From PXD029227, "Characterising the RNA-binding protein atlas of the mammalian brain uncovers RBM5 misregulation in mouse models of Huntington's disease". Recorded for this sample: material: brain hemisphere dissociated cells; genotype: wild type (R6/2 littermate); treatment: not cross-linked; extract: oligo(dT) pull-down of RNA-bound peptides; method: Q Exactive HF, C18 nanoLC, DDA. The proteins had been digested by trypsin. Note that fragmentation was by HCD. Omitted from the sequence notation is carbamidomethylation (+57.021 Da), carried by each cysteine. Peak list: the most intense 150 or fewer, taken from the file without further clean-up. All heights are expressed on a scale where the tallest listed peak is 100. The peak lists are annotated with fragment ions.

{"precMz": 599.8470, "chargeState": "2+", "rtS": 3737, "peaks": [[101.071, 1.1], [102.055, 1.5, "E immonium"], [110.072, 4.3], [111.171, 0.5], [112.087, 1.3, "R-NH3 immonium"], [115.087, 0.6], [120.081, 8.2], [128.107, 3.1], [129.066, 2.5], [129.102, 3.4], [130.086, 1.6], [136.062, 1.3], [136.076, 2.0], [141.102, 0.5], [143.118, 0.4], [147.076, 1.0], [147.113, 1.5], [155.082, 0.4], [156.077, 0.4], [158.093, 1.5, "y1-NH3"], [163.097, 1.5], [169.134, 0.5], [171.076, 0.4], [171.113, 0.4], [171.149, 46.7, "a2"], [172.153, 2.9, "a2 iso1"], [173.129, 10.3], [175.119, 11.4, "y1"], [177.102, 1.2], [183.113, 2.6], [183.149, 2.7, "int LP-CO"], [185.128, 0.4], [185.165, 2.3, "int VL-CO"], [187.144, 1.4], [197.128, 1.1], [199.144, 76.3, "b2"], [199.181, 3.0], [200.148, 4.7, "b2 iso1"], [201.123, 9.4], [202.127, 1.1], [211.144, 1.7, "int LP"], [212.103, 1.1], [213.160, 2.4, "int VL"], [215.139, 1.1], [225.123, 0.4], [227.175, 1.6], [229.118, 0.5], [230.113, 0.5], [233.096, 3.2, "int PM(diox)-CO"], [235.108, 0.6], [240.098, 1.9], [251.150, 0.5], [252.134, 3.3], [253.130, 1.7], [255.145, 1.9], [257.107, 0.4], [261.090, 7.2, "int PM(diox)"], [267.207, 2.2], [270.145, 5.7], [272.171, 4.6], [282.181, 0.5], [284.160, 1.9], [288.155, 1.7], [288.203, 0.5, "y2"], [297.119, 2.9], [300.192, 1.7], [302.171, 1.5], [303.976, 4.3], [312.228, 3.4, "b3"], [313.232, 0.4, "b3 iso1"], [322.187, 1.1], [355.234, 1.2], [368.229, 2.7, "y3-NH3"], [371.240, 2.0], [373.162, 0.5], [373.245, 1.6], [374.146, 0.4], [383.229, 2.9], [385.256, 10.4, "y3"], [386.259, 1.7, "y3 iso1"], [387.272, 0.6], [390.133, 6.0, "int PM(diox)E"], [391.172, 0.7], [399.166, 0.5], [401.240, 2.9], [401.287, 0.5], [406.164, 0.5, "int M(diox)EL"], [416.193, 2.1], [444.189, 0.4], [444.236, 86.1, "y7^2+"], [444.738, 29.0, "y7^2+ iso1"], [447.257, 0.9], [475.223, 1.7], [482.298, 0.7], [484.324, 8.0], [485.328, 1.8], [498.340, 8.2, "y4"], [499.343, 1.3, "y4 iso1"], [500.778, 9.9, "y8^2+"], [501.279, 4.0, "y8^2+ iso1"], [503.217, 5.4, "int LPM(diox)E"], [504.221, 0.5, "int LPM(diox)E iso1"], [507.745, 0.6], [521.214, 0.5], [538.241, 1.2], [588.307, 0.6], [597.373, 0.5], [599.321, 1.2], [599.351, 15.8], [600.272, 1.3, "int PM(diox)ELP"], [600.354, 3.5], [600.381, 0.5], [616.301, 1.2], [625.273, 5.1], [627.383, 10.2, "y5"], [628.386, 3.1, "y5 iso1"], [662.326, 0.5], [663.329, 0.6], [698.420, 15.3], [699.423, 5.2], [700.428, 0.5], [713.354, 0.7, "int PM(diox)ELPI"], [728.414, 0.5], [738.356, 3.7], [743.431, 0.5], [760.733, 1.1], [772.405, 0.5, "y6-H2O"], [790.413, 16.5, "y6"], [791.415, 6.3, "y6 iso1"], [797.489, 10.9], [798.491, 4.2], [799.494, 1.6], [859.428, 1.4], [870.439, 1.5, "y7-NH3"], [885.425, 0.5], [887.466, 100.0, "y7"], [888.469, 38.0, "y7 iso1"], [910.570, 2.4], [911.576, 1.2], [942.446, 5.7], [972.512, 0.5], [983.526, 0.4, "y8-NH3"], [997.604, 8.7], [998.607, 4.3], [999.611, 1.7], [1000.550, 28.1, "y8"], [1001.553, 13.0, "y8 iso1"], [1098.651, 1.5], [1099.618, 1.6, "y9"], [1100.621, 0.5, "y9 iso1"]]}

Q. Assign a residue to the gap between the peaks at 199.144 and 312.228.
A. For a gap of 113.084, the match is leucine or isoleucine (L/I), with residue mass 113.084.

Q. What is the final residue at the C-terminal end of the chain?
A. The residue is arginine (R).

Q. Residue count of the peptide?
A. The peptide has 10 residues.

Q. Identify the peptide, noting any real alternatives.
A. VVLPM(diox)ELPIR
Posterior probability: 85%

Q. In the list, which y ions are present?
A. y1, y2, y3, y4, y5, y6, y7, y8 and y9.

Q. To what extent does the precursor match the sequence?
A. Error +0.3 ppm vs. calculated m/z 599.8468.

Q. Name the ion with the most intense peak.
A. m/z 887.466 is identified as y7, representing the last 7 residues (PMELPIR), charge 1+.